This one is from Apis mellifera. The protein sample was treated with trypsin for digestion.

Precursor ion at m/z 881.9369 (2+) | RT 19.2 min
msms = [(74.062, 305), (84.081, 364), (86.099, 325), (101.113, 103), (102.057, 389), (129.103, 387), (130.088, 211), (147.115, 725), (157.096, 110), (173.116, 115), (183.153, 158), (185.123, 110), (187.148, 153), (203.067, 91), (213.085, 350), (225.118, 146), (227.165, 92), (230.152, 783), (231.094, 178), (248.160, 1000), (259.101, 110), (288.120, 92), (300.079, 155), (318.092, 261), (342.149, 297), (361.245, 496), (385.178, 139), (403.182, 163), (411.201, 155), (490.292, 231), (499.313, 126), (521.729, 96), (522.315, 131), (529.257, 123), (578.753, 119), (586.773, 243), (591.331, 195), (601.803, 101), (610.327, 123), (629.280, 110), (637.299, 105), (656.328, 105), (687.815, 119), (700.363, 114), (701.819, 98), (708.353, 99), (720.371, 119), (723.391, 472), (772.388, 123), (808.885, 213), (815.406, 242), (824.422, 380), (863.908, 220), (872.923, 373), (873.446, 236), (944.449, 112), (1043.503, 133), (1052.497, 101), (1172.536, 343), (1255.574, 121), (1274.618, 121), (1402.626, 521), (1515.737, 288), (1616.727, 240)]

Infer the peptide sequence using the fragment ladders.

With a charge of 2+, the precursor at m/z 881.9369 amounts to 1761.859 Da as a neutral molecule.

y series from the C-terminal end, starting value H2O + H+ (19.018):
y1 147.115: +128.097 = K
y2 248.160: +101.045 = T
y3 361.245: +113.085 = L/I
y4 490.292: +129.047 = E
y5 591.331: +101.039 = T
y6 720.371: +129.040 = E
End of the y ladder to MH+: 1042.50 = a stretch that the mass alone does not identify

b ions read from the N-terminal end; the starting point is a proton (1.007):
b2 203.067: +202.060 = a gap, perhaps A + M, or C + V, or D + S
b3 318.092: +115.025 = D
b? 700.363: +382.271 = a stretch that the mass alone does not identify
b? 815.406: +115.043 = D
b? 944.449: +129.043 = E
b? 1043.503: +99.054 = V
b? 1172.536: +129.033 = E
b? 1402.626: +230.090 = a gap, perhaps E + T, or M + V
From the last b ion to the whole peptide (MH+, less water): 342.23 = a stretch that the mass alone does not identify

Sequence with mass gaps: [202.060 Da]D[382.271 Da]DEVETELTK. Each L may be isoleucine.

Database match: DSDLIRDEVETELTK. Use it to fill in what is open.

- DS: calculated 202.059, observed 202.060
- LIR: calculated 382.269, observed 382.271
Peptide mass: 1761.863 Da (calculated).

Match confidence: 99%
Peak annotations: 74.06 = imm(T); 84.08 = imm(K-NH3); 86.10 = imm(L/I); 102.06 = imm(E); 129.10 = y1-H2O+; 130.09 = y1-NH3+; 147.12 = y1+; 203.07 = b2+; 213.09 = int. ET-H2O; 230.15 = y2-H2O+; 231.09 = int. ET; 248.16 = y2+; 300.08 = b3-H2O+; 318.09 = b3+; 361.25 = y3+; 490.29 = y4+; 586.77 = b10++; 591.33 = y5+; 601.80 = y10-NH3++; 637.30 = b11++; 700.36 = b6+; 701.82 = b12++; 720.37 = y6+; 723.39 = y12++; 772.39 = y13-NH3++; 808.89 = b14++; 815.41 = b7+; 824.42 = y14++; 872.92 = precursor-H2O++; 873.45 = precursor-NH3++; 944.45 = b8+; 1043.50 = b9+; 1172.54 = b10+; 1255.57 = b11-H2O+; 1402.63 = b12+; 1515.74 = b13+; 1616.73 = b14+